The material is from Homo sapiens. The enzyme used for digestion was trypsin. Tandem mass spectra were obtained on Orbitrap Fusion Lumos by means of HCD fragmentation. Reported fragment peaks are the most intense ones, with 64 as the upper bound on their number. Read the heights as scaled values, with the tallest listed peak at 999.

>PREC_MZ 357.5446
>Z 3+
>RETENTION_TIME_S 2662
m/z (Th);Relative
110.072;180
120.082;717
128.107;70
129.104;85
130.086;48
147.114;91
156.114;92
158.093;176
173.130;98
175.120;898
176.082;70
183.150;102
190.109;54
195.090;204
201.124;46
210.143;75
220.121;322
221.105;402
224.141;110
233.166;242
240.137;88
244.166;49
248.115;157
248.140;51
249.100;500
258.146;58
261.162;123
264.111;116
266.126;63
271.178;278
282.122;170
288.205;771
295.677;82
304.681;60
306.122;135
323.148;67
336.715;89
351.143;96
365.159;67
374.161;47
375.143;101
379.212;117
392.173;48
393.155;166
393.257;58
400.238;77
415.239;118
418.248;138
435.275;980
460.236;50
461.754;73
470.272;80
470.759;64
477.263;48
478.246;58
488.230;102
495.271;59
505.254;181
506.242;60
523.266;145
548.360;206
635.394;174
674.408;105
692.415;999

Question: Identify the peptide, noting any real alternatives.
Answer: LQHGSLFLR (secure)

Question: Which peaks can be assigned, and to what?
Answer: 110.072 (immonium H) | 120.082 (immonium F) | 158.093 (y1-NH3) | 173.130 (internal-SL-CO) | 175.120 (y1) | 190.109 (b3²⁺) | 195.090 (internal-HG) | 201.124 (internal-SL) | 224.141 (b2-H2O) | 233.166 (internal-LF-CO) | 240.137 (internal-GSL-H2O) | 258.146 (internal-GSL) | 261.162 (internal-LF) | 264.111 (internal-HGS-H2O) | 266.126 (internal-QH) | 271.178 (y2-NH3) | 282.122 (internal-HGS) | 288.205 (y2) | 323.148 (internal-QHG) | 379.212 (b3) | 415.239 (y7²⁺) | 418.248 (y3-NH3) | 435.275 (y3) | 470.759 (y8-NH3²⁺) | 495.271 (a5) | 505.254 (b5-H2O) | 506.242 (b5-NH3) | 523.266 (b5) | 548.360 (y4) | 635.394 (y5) | 674.408 (y6-H2O) | 692.415 (y6)

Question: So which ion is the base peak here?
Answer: The peak at m/z 692.415 is the ion y6, which here means the last 6 residues (GSLFLR), charge 1+.

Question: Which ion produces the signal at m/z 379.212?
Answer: What appears at m/z 379.212 is b3, namely the first 3 residues (LQH), charge 1+.

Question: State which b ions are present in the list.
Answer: b3 and b5.